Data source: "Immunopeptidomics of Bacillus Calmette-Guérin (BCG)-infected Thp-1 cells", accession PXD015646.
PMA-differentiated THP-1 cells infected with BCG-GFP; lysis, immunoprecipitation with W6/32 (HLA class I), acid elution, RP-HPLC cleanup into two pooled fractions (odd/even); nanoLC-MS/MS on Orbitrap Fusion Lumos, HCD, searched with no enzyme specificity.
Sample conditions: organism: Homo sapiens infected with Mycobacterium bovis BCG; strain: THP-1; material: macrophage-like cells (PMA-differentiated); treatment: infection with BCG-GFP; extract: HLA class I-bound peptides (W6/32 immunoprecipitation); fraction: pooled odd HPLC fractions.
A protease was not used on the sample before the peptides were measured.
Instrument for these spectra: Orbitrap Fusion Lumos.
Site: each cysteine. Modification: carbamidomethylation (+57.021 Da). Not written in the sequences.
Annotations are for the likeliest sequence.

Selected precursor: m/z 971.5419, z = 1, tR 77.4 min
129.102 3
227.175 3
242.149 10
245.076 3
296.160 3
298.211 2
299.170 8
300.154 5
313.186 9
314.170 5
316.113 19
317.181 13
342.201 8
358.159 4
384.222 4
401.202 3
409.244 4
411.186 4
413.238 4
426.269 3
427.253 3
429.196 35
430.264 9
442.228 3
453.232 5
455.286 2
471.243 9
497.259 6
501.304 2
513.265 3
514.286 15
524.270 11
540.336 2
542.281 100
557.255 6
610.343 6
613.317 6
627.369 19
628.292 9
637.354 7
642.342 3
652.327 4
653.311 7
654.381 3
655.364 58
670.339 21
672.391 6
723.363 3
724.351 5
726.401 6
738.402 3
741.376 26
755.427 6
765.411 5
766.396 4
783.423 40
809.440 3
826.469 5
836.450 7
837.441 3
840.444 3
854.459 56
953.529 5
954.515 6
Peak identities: b2 227.175, int. IQ 242.149, int. DE 245.076, int. EAI-H2O 296.160, y3-H2O 299.170, int. AIQ 313.186, int. EAI 314.170, int. DEA 316.113, y3 317.181, b3 342.201, int. LDE 358.159, int. AIQA 384.222, y4-NH3 413.238, int. LDEA 429.196, y4 430.264, int. EAIQ 442.228, b4-H2O 453.232, b4 471.243, y5 501.304, a5 514.286, b5-H2O 524.270, b5 542.281, y6-NH3 613.317, a6 627.369, b6-H2O 637.354, b6 655.364, a7 755.427, b7-H2O 765.411, b7-NH3 766.396, b7 783.423, a8 826.469, b8-H2O 836.450, b8-NH3 837.441, y8-H2O 840.444, b8 854.459, precursor-H2O 953.529, precursor-NH3 954.515
Top hit: LLDEAIQAV, 99%
Modifications: none
Calculated mass: 970.5335 Da
Mass error: +1.1 ppm
Share of listed intensity explained: 77%
From protein: Vacuolar protein sorting-associated protein 35 (VPS35, Q96QK1)
Location: 15-23
Measured neutral mass: 970.535 Da
Order not fixed by the main ion series: none